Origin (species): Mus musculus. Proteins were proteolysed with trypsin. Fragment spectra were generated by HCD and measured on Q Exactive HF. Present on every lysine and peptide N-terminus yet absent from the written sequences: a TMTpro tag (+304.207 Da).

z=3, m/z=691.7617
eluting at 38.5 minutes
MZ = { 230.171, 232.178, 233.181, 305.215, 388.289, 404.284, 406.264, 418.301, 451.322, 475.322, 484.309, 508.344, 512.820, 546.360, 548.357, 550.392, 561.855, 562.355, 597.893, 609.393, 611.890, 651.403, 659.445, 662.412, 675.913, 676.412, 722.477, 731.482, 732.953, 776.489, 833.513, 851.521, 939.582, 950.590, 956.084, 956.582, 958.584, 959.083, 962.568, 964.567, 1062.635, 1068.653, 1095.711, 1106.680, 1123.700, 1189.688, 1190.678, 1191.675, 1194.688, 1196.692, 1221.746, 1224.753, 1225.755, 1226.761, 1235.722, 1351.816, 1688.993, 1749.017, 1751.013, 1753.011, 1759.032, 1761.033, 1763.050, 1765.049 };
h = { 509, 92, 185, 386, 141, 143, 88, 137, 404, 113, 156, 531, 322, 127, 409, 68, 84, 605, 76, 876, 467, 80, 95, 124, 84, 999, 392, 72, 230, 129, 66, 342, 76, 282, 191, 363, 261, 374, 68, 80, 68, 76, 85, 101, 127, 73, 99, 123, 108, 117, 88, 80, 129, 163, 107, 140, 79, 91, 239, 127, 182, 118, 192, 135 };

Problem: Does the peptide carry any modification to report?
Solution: No, none.

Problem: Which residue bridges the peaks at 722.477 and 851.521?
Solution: The match is glutamate (E): gap 129.044, residue mass 129.043.

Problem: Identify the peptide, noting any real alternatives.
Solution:
- TKEGVVEITGK - good, 90%

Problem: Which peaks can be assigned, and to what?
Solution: 676.412 (b7^2) | 609.393 (y3) | 562.355 (b5^2) | 508.344 (y2) | 611.890 (b6^2) | 451.322 (y1) | 722.477 (y4) | 305.215 (tag ion) | 851.521 (y5) | 512.820 (b4^2) | 950.590 (y6) | 732.953 (b8^2) | 484.309 (b3^2) | 1351.816 (b7) | 1123.700 (b5) | 1235.722 (y9) | 1106.680 (y8) | 406.264 (b1) | 1095.711 (a5) | 833.513 (y5-18)

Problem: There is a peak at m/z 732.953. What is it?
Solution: What appears at m/z 732.953 is b8^2, namely the first 8 residues (TKEGVVEI), charge 2+.

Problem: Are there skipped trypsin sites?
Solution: Count: 1. Location: after K2.